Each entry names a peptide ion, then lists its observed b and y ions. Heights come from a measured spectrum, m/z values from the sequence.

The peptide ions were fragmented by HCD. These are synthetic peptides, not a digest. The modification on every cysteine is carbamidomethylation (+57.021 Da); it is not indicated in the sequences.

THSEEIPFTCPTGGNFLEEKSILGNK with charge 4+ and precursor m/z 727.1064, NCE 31
131.08	1	y2^2
147.11	8	y1
239.11	19	b2
261.16	5	y2
292.62	1	b5^2
318.18	19	y3
326.15	4	b3
349.16	1	b6^2
380.24	1	y7^2
397.69	18	b7^2
431.26	11	y4
444.76	2	y8^2
455.19	4	b4
471.22	3	b8^2
521.75	6	b9^2
544.35	3	y5
565.82	1	y10^2
568.64	26	y16^3
584.23	32	b5
621.98	7	y17^3
631.38	9	y6
639.36	2	y11^2
696.38	2	y12^2
697.32	100	b6
724.89	3	y13^2
737.04	5	y20^3
753.40	15	y14^2
759.47	6	y7
794.37	3	b7
803.93	15	y15^2
852.45	92	y16^2
920.44	1	b25^3
932.47	11	y17^2
941.44	13	b8
982.99	4	y18^2
1017.56	8	y9
1042.48	6	b9
1130.64	5	y10
1202.51	2	b10
1277.71	2	y11
1505.80	2	y14

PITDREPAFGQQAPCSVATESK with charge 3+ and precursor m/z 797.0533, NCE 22
147.11	1	y1
211.14	9	b2
234.14	7	y2
312.19	2	b3
363.19	3	y3
427.22	2	b4
440.73	3	b8^2
464.24	5	y4
489.73	47	y9^2
514.26	6	b9^2
525.25	13	y10^2
535.27	8	y5
542.77	3	b10^2
583.32	2	b5
589.28	7	y11^2
606.80	20	b11^2
634.34	3	y6
653.31	3	y12^2
670.83	61	b12^2
681.82	5	y13^2
706.35	100	b13^2
712.36	8	b6
721.37	3	y7
754.88	2	b14^2
755.35	5	y14^2
834.89	2	b15^2
839.40	6	y16^2
880.45	8	b8
881.40	4	y8
927.94	3	b17^2
963.46	3	b18^2
978.46	91	y9
1027.52	10	b9
1039.48	3	y19^2
1049.49	24	y10
1078.51	3	b20^2
1084.54	4	b10
1090.01	19	y20^2
1146.55	2	y21^2
1177.55	8	y11
1212.60	8	b11
1340.66	5	b12
1362.63	3	y13
1411.70	12	b13

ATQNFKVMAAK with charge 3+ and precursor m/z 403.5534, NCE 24
145.10	20	y3^2
147.11	16	y1
173.09	17	b2
218.15	5	y2
289.19	6	y3
301.15	1	b3
324.20	2	y6^2
395.22	3	b7^2
397.73	3	y7^2
420.23	9	y4
454.75	15	y8^2
518.78	56	y9^2
519.30	38	y5
531.77	2	b10^2
569.31	100	y10^2
647.39	4	y6
794.46	5	y7
908.50	8	y8

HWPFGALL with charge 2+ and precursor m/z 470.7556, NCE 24
132.10	45	y1
245.19	38	y2
324.15	13	b2
348.67	7	b6^2
625.29	13	b5
696.33	100	b6
809.41	45	b7

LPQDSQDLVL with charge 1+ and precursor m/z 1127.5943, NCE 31
339.20	12	b3
454.23	36	b4
541.26	11	b5
669.32	15	b6
784.35	100	b7
897.43	35	b8
996.50	19	b9
1014.51	14	y9

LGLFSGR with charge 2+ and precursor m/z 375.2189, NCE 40
171.11	35	b2
175.12	60	y1
232.14	15	y2
319.17	62	y3
466.24	100	y4
579.32	26	y5
636.35	95	y6

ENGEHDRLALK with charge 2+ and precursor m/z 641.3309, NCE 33
147.11	100	y1
244.09	12	b2
260.20	48	y2
301.11	11	b3
331.23	12	y3
419.68	5	b7^2
426.76	30	y7^2
444.32	8	y4
476.22	15	b8^2
511.74	75	b9^2
519.79	41	y9^2
568.28	57	b10^2
576.81	42	y10^2
600.42	39	y5
682.24	11	b6
715.45	26	y6
838.34	11	b7
852.51	40	y7
981.55	7	y8
1022.47	39	b9
1038.57	21	y9
1135.55	45	b10

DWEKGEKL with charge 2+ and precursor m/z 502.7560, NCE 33
132.10	36	y1
260.20	44	y2
280.13	1	b4^2
287.68	1	y5^2
302.11	100	b2
352.20	3	y6^2
389.24	4	y3
431.16	24	b3
437.21	13	b7^2
445.24	48	y7^2
446.26	38	y4
559.25	4	b4
574.36	70	y5
616.27	10	b5
703.40	99	y6
745.32	36	b6
873.41	12	b7
889.48	2	y7